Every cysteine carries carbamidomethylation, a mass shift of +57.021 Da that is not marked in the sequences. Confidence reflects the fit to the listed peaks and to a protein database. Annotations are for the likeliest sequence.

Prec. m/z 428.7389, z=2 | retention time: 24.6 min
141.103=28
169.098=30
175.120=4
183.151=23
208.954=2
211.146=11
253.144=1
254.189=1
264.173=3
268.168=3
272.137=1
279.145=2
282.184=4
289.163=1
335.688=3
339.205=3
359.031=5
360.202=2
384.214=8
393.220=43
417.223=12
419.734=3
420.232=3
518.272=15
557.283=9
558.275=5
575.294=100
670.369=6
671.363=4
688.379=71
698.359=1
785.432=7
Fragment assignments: y1 = 175.120 | y2 = 289.163 | y3 = 360.202 | y4 = 417.223 | y5 = 518.272 | y6 = 575.294 | y7 = 688.379 | y8 = 785.432 | y8^2+ = 393.220 | b2 = 169.098 | b3 = 282.184 | b4 = 339.205 | y2-17 = 272.137 | y6-18 = 557.283 | y6-18^2+ = 279.145 | y7-18 = 670.369 | y7-18^2+ = 335.688 | y8-18^2+ = 384.214 | b3-18 = 264.173 | a2 = 141.103 | a3 = 254.189 | prec-18^2+ = 419.734 | int. PL-28 = 183.151 | int. PL = 211.146 | int. PLG = 268.168 | prec-18^2+ M+1 = 420.232
Peptide call: APLGTGANR (confidence 99%)
Calculated monoisotopic mass: 855.4563 Da
Error: +8.1 ppm
Explained intensity: 96%
Bond coverage: 8 of 8
Organism: Homo sapiens
Precursor neutral mass: 855.463 Da

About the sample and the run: Organism: Homo sapiens. Spectra were acquired by HCD fragmentation.